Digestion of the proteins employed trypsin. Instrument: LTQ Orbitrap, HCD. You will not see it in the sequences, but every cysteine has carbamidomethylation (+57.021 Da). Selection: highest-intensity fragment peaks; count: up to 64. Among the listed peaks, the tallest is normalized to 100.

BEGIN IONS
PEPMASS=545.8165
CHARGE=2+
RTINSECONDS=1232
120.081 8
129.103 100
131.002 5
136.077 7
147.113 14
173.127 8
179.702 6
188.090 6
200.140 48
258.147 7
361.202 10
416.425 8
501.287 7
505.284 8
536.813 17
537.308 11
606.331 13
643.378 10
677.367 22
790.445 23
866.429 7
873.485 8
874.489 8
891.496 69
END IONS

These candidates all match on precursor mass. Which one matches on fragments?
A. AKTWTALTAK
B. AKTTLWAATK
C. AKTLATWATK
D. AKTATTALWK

Option C: AKTLATWATK. b and y ions with a match: 5 for A, 4 for B, 7 for C and 4 for D.

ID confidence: secure
Ions assigned:
- y1-H2O, 129.10
- y1, 147.11
- b2, 200.14
- y9-H2O^2+, 501.29
- y4, 505.28
- precursor-H2O^2+, 536.81
- precursor-NH3^2+, 537.31
- y5, 606.33
- y6, 677.37
- y7, 790.45
- y8-H2O, 873.49
- y8-H2O M+1, 874.49
- y8, 891.50